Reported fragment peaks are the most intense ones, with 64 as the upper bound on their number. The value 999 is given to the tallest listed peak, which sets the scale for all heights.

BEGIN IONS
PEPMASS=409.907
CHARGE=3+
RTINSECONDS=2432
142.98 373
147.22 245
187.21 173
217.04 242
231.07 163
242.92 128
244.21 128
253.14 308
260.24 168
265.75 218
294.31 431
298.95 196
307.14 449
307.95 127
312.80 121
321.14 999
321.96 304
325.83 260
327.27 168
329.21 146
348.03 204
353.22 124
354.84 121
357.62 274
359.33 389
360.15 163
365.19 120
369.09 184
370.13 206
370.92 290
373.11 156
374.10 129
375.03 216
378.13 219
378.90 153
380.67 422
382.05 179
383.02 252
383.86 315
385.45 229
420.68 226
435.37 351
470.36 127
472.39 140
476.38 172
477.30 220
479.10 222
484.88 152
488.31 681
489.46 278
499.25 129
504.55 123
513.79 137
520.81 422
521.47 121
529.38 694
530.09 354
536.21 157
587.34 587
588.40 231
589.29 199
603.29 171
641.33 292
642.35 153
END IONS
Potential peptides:
  [+57.0215]-IREGQVEVLK [0.70]
  something else [0.30]
Observed mass: 1226.699 Da
Marked peaks: y2 (260.24); y3 (359.33); y4 (488.31); y5 (587.34); y5²⁺ (294.31); y9²⁺ (529.38); b2 (327.27); b5 (641.33); b5²⁺ (321.14); b6²⁺ (370.92); b7²⁺ (435.37); b8²⁺ (484.88); y4+i (489.46); y5+i (588.40); b5+i (642.35)

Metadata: In terms of species, the sample is from Homo sapiens. Nuclear extracts of about 2x10^8 38HK cells; tandem affinity purification on IgG Sepharose, TEV cleavage, then calmodulin Sepharose elution; LC-MS/MS on an LTQ Orbitrap Elite, three injections per sample. Experimental condition: strain: 38HK (HPV38 E6/E7-transformed keratinocytes); material: nuclear protein extract; extract: tandem affinity purification (IgG then calmodulin). Enzyme used for proteolysis: trypsin. Mass spectrometer LTQ Orbitrap Elite, fragmentation CID. Fragments were measured at unit resolution, so match them within 0.5 m/z.